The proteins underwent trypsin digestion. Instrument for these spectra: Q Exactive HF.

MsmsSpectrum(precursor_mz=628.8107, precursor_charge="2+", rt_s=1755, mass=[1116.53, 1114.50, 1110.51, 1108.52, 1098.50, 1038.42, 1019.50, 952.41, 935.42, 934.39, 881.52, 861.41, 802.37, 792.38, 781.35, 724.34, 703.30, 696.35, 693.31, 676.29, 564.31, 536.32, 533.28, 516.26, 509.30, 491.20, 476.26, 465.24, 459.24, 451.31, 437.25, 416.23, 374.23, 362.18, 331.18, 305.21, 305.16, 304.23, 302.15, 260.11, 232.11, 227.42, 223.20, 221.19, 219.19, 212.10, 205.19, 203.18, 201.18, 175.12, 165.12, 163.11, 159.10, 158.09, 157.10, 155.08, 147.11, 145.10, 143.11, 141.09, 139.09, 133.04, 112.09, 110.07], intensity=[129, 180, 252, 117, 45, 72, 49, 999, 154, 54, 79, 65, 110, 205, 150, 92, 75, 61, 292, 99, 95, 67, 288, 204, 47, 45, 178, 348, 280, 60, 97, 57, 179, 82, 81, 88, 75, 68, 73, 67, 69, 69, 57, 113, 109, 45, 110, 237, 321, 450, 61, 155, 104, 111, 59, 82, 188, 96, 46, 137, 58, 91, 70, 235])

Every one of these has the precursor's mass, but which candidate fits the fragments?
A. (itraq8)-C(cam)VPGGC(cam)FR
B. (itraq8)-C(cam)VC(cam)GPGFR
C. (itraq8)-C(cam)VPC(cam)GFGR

B ((itraq8)-C(cam)VC(cam)GPGFR).

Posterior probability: 95%
Fragment assignments: 175.12: y1 +R, 476.26: y4 +PGF, 533.28: y5 +G, 693.31: y6 +C(cam), 792.38: y7 +V, 465.24: b1 +(itraq8)-C(cam), 564.31: b2 +V, 724.34: b3 +C(cam), 781.35: b4 +G, 158.09: y1-NH3, 305.16: y2-NH3, 362.18: y3-NH3, 459.24: y4-NH3, 516.26: y5-NH3, 676.29: y6-NH3, 437.25: a1, 536.32: a2, 696.35: a3, 212.10: int. GPG, 302.15: int. PGF, 112.09: imm. R-NH3, 133.04: imm. C(cam)